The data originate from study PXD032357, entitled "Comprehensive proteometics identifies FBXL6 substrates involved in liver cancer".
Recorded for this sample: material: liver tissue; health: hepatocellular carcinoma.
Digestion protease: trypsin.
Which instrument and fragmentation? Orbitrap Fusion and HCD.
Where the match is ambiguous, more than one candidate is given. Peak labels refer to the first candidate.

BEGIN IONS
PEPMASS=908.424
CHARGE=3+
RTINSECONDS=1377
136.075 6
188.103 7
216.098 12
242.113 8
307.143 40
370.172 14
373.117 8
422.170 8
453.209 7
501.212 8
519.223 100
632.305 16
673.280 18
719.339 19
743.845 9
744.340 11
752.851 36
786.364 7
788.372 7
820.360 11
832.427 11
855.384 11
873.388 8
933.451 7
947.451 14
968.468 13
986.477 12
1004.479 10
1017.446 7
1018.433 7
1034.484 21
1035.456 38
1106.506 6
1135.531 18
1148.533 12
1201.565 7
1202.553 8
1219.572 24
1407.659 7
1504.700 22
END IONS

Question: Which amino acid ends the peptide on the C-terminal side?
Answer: Lysine [K].

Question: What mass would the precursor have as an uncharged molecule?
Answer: Subtract 1.00728 from the m/z and multiply the result by 3: 2722.250 Da.

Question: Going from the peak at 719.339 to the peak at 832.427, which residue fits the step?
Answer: Here the gap is 113.088, a match for leucine or isoleucine (L/I) with its residue mass of 113.084.

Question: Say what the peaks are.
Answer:
- 307.14: y2 +C(+57.02)K
- 422.17: y3 +D
- 519.22: y4 +P
- 632.31: y5 +L
- 719.34: y6 +S
- 832.43: y7 +L
- 947.45: y8 +D
- 1034.48: y9 +S
- 1135.53: y10 +T
- 1407.66: y13 +GSQ
- 1504.70: y14 +P
- 752.85: y14++
- 788.37: y15++ +A
- 216.10: b2 +NT
- 1035.46: b10
- 1148.53: b11 +L
- 1219.57: b12 +A
- 501.21: y4-H2O
- 743.85: y14-H2O++
- 744.34: y14-NH3++
- 1017.45: b10-H2O
- 1018.43: b10-NH3
- 1201.57: b12-H2O
- 1202.55: b12-NH3
- 786.36: b16-NH3++
- 188.10: a2
- 242.11: int(PGS)
- 370.17: int(PGSQ)
- 373.12: int(PDC(+57.02))
- 136.08: Y immonium

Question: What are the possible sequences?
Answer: NTGGK(+114.04)GGDYALAPGSQTSDLSLPDC(+57.02)K (confidence 99%)

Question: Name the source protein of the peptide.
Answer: H-2 class I histocompatibility antigen, K-Q alpha chain (H2-K1, P14428), residues 293 to 318 (not unique: other genes encoding it, 1).

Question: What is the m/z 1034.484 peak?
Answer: m/z 1034.484 is y9: the last 9 residues (SDLSLPDCK), charge 1+.

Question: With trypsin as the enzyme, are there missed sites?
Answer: The peptide contains none.